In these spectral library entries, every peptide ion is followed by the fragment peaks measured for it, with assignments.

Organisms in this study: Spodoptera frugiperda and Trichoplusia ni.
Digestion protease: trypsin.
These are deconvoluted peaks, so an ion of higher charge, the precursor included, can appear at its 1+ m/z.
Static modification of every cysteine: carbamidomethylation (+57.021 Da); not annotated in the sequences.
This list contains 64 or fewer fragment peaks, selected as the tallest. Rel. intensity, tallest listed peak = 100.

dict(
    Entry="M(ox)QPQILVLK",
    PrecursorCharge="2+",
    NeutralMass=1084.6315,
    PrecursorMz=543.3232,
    ms2=[
    (110.072,15.4),
    (115.087,7.3),
    (120.081,25.6),
    (129.102,38.8,"y1-H2O"),
    (130.086,17.2,"y1-NH3"),
    (136.076,15.1),
    (143.082,4.3),
    (147.113,29.6,"y1"),
    (157.134,5.0),
    (165.069,100.0),
    (167.045,4.8),
    (173.129,41.2),
    (175.086,7.3),
    (175.119,11.0),
    (183.055,19.2),
    (184.072,5.7),
    (186.123,4.7),
    (187.144,5.4),
    (195.076,8.5),
    (199.180,5.6),
    (201.123,10.2),
    (207.113,25.1),
    (212.103,16.3,"b2-CH4SO"),
    (213.160,3.8),
    (226.119,33.1),
    (227.175,5.1),
    (233.128,11.0),
    (235.107,10.4),
    (242.150,3.6),
    (244.166,6.2),
    (249.123,6.5),
    (249.160,3.6),
    (258.108,7.3),
    (259.074,8.5,"b2-NH3"),
    (260.197,17.3,"y2"),
    (261.124,10.2),
    (267.135,5.5),
    (276.101,17.4,"b2"),
    (277.117,5.3),
    (307.143,5.7),
    (326.243,4.7),
    (337.150,4.5),
    (339.203,39.1),
    (359.265,8.3,"y3"),
    (368.135,5.7),
    (408.188,3.8),
    (424.292,5.7),
    (450.234,4.6),
    (452.287,32.5),
    (460.219,6.6),
    (472.349,10.3,"y4"),
    (523.361,4.5),
    (551.356,18.2),
    (585.433,7.2,"y5"),
    (601.339,5.7),
    (625.298,5.5),
    (664.445,4.3),
    (688.364,4.4),
    (788.354,5.2),
    (810.545,41.0,"y7"),
    (859.490,4.0),
    (921.575,3.6,"y8-NH3"),
    (972.577,10.9),
    (1288.724,4.1)
]
)
Chance of being right: 0.99

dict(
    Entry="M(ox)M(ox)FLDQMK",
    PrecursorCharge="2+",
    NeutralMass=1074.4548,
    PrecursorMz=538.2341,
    ms2=[
    (110.071,40.2),
    (120.081,57.6,"imm. F"),
    (129.102,100.0,"y1-H2O"),
    (130.086,54.2,"y1-NH3"),
    (136.076,37.9),
    (139.050,9.6),
    (139.086,19.5),
    (142.122,13.7),
    (147.113,81.9,"y1"),
    (150.055,23.2),
    (152.107,8.8),
    (167.081,28.0),
    (175.119,22.0),
    (187.144,21.0),
    (197.128,15.3),
    (198.058,7.2),
    (199.180,11.2),
    (200.139,7.5),
    (203.085,55.5),
    (214.053,25.8),
    (215.138,10.6),
    (226.082,11.0),
    (226.155,7.5),
    (231.079,28.8,"b2-CH4SO"),
    (233.165,10.6),
    (241.097,14.6),
    (244.093,26.2),
    (244.165,30.7),
    (260.196,12.1),
    (261.159,13.1),
    (269.092,15.6),
    (278.153,34.5,"y2"),
    (279.098,13.9),
    (295.077,34.2,"b2"),
    (305.094,17.9),
    (311.123,12.3),
    (314.153,14.2),
    (340.124,8.1),
    (343.160,7.0),
    (357.175,19.9,"LDQ internal"),
    (376.185,8.0,"FLD internal"),
    (378.147,19.6,"b3-CH4SO"),
    (388.201,15.5,"y3-H2O"),
    (389.184,29.9,"y3-NH3"),
    (393.212,7.3),
    (406.212,17.1,"y3"),
    (436.181,7.9),
    (442.144,7.0,"b3"),
    (443.193,8.6),
    (521.238,34.8,"y4"),
    (542.258,7.0),
    (628.376,17.9),
    (634.322,36.6,"y5"),
    (731.372,11.9),
    (775.446,9.8),
    (781.391,39.4,"y6"),
    (860.411,10.0),
    (864.427,12.1,"y7-CH4SO"),
    (902.406,12.9),
    (919.433,9.0),
    (930.438,11.1),
    (945.554,8.9),
    (947.462,21.4),
    (961.459,7.3)
]
)
Chance of being right: 0.99

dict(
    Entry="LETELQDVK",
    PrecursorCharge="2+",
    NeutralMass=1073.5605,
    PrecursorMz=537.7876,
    ms2=[
    (110.072,20.1),
    (120.081,13.5),
    (129.102,21.8,"y1-H2O"),
    (130.086,13.4,"y1-NH3"),
    (136.076,7.5),
    (147.113,28.3,"y1"),
    (152.107,4.3),
    (156.077,3.7),
    (157.134,2.8),
    (167.082,8.6),
    (170.118,2.9),
    (175.119,11.3),
    (185.092,4.9),
    (195.076,11.7),
    (196.061,3.7),
    (197.129,11.8),
    (201.124,3.3),
    (203.103,10.6,"ET-CO internal"),
    (207.076,3.7),
    (213.087,10.8,"ET-H2O internal"),
    (215.139,100.0,"a2"),
    (219.149,3.7),
    (221.104,3.2),
    (225.123,5.5,"b2-H2O"),
    (228.171,4.1,"y2-H2O"),
    (231.098,24.2,"ET internal"),
    (235.120,2.8),
    (242.150,11.4,"LQ internal"),
    (243.134,41.4,"b2"),
    (244.093,10.8,"QD internal"),
    (246.181,38.1,"y2"),
    (249.098,4.4),
    (259.074,6.1),
    (288.203,5.9),
    (324.118,4.6),
    (326.171,6.1,"b3-H2O"),
    (340.148,3.8),
    (342.129,4.4),
    (343.161,4.2,"QDV internal"),
    (344.182,12.7,"b3"),
    (353.181,4.1),
    (357.177,23.6,"LQD internal"),
    (361.208,21.3,"y3"),
    (437.204,3.4),
    (455.215,3.8,"b4-H2O"),
    (468.208,3.9),
    (471.256,4.8,"y4-H2O"),
    (472.241,10.1,"y4-NH3"),
    (486.219,3.4,"ELQD internal"),
    (489.267,13.0,"y4"),
    (569.252,4.6),
    (587.266,9.6),
    (602.352,24.4,"y5"),
    (630.395,3.8),
    (668.324,3.5),
    (713.379,3.3,"y6-H2O"),
    (731.393,9.2,"y6"),
    (786.361,3.4),
    (814.417,3.1),
    (828.495,17.5),
    (832.441,37.3,"y7"),
    (943.469,7.7,"y8-H2O"),
    (961.484,9.4,"y8"),
    (1073.562,17.8)
]
)
Chance of being right: 0.99